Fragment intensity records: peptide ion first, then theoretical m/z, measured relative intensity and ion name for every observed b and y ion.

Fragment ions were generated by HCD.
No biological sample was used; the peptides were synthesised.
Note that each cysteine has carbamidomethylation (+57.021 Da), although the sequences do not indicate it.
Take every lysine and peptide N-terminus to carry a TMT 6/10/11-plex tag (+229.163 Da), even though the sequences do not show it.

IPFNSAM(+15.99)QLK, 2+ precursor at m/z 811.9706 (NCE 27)
343.254 [100] <b1+>
376.276 [13] <y1+>
640.847 [27] <y9++>
1280.687 [33] <y9+>

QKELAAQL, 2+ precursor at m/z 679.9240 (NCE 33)
132.102 [1] <y1+>
260.160 [8] <y2+>
331.198 [3] <y3+>
358.229 [7] <b1+>
479.310 [26] <b4++>
514.829 [56] <b5++>
550.347 [60] <b6++>
614.377 [100] <b7++>
715.487 [2] <b2+>
844.529 [3] <b3+>
957.613 [4] <b4+>
1001.619 [3] <y7+>
1028.651 [6] <b5+>
1099.688 [8] <b6+>

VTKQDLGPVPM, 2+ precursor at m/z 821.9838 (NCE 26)
247.111 [18] <y2+>
329.239 [2] <b1+>
500.254 [1] <y5+>
515.818 [12] <b5++>
572.361 [4] <b6++>
600.871 [5] <b7++>
613.338 [2] <y6+>
649.398 [4] <b8++>
698.932 [100] <b9++>
747.458 [2] <b10++>
1030.630 [2] <b5+>
1143.714 [1] <b6+>
1200.735 [1] <b7+>
1396.856 [2] <b9+>

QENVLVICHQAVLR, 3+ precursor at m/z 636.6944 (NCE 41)
175.119 [32] <y1+>
288.203 [8] <y2+>
358.229 [18] <b1+>
362.217 [6] <y6++>
387.271 [5] <y3+>
442.232 [2] <y7++>
458.309 [15] <y4+>
487.271 [28] <b2+>
586.367 [21] <y5+>
601.314 [100] <b3+>
700.383 [88] <b4+>
723.426 [21] <y6+>
725.887 [1] <b10++>
813.467 [50] <b5+>
883.457 [28] <y7+>
912.535 [18] <b6+>
996.541 [18] <y8+>
1025.619 [3] <b7+>
1095.609 [10] <y9+>
1208.693 [2] <y10+>

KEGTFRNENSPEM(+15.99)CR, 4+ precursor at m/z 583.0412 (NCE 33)
175.119 [18] <y1+>
294.218 [13] <b1++>
335.150 [7] <y2+>
354.644 [23] <y5++>
358.739 [34] <b2++>
387.250 [5] <b3++>
393.241 [25] <b6+++>
431.256 [8] <b7+++>
437.774 [7] <b4++>
474.270 [51] <b8+++>
482.185 [16] <y3+>
511.308 [15] <b5++>
512.284 [27] <b9+++>
541.295 [58] <b10+++>
611.228 [7] <y4+>
616.660 [100] <b12+++>
665.672 [24] <b13+++>
708.280 [36] <y5+>
719.015 [14] <b14+++>
795.312 [9] <y6+>
807.343 [13] <y13++>
811.439 [10] <b10++>
909.355 [8] <y7+>

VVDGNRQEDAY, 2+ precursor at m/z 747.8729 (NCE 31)
182.081 [5] <y1+>
253.118 [3] <y2+>
329.239 [18] <b1+>
428.307 [8] <b2+>
435.753 [7] <b6++>
499.783 [2] <b7++>
543.334 [42] <b3+>
564.304 [9] <b8++>
600.355 [3] <b4+>
621.817 [100] <b9++>
657.336 [16] <b10++>
714.398 [7] <b5+>
781.348 [2] <y6+>
952.412 [50] <y8+>
1067.439 [12] <y9+>
1166.507 [25] <y10+>

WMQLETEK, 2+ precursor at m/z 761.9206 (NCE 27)
376.276 [50] <y1+>
416.250 [100] <b1+>
606.366 [50] <y3+>
735.409 [50] <y4+>

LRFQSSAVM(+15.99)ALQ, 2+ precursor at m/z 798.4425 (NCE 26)
147.076 [18] <y1+>
260.160 [11] <y2+>
331.198 [3] <y3+>
343.254 [2] <b1+>
478.233 [4] <y4+>
499.355 [2] <b2+>
510.295 [3] <b7++>
559.830 [10] <b8++>
577.301 [1] <y5+>
633.347 [46] <b9++>
668.866 [96] <b10++>
725.408 [100] <b11++>
774.482 [3] <b4+>
861.514 [2] <b5+>
948.546 [2] <b6+>
1019.584 [7] <b7+>
1118.652 [16] <b8+>
1253.631 [2] <y11+>
1265.687 [8] <b9+>
1336.724 [10] <b10+>
1449.809 [10] <b11+>

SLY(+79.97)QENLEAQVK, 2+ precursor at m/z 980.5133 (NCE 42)
317.202 [100] <b1+>
376.276 [99] <y1+>
430.286 [64] <b2+>
475.344 [45] <y2+>
603.403 [21] <y3+>
673.316 [32] <b3+>
674.440 [33] <y4+>
801.375 [18] <b4+>
803.482 [14] <y5+>
916.567 [6] <y6+>
930.417 [14] <b5+>
1030.609 [4] <y7+>
1044.460 [21] <b6+>
1157.544 [7] <b7+>
1159.652 [3] <y8+>
1286.587 [8] <b8+>
1357.624 [4] <b9+>

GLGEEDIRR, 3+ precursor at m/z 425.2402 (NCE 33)
166.114 [1] <y2++>
175.119 [21] <y1+>
222.656 [100] <y3++>
280.169 [7] <y4++>
287.192 [6] <b1+>
331.220 [1] <y2+>
344.690 [9] <y5++>
400.276 [8] <b2+>
437.723 [3] <y7++>
444.304 [2] <y3+>
457.297 [16] <b3+>
494.265 [3] <y8++>
550.301 [4] <b8++>
586.340 [17] <b4+>
715.382 [5] <b5+>
830.409 [29] <b6+>

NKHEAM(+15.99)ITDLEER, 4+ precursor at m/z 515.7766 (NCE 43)
175.119 [36] <y1+>
280.181 [22] <b3+++>
304.162 [36] <y2+>
323.196 [68] <b4+++>
344.213 [5] <b1+>
346.875 [50] <b5+++>
351.239 [55] <b2++>
395.887 [10] <b6+++>
419.769 [100] <b3++>
433.204 [12] <y3+>
484.290 [68] <b4++>
519.808 [53] <b5++>
546.288 [34] <y4+>
593.326 [8] <b6++>
661.315 [22] <y5+>
762.363 [17] <y6+>
875.447 [4] <y7+>

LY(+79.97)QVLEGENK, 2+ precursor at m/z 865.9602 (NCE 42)
343.254 [100] <b1+>
376.276 [63] <y1+>
490.319 [52] <y2+>
586.284 [57] <b2+>
619.361 [13] <y3+>
676.383 [59] <y4+>
714.343 [86] <b3+>
805.425 [30] <y5+>
813.411 [51] <b4+>
918.509 [30] <y6+>
926.495 [25] <b5+>
1017.578 [13] <y7+>
1055.538 [13] <b6+>
1112.559 [6] <b7+>
1145.636 [7] <y8+>
1241.602 [5] <b8+>
1388.666 [3] <y9+>

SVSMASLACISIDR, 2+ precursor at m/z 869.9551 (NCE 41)
175.119 [100] <y1+>
290.146 [9] <y2+>
317.202 [62] <b1+>
403.230 [7] <y3+>
416.271 [22] <b2+>
490.262 [13] <y4+>
503.303 [36] <b3+>
603.346 [7] <y5+>
634.343 [27] <b4+>
662.323 [20] <y12++>
705.380 [31] <b5+>
763.377 [7] <y6+>
792.412 [44] <b6+>
834.414 [9] <y7+>
905.496 [16] <b7+>
947.498 [4] <y8+>
976.534 [24] <b8+>
1034.530 [9] <y9+>
1105.567 [9] <y10+>
1136.564 [9] <b9+>
1236.608 [7] <y11+>
1249.648 [2] <b10+>
1323.640 [11] <y12+>
1422.708 [7] <y13+>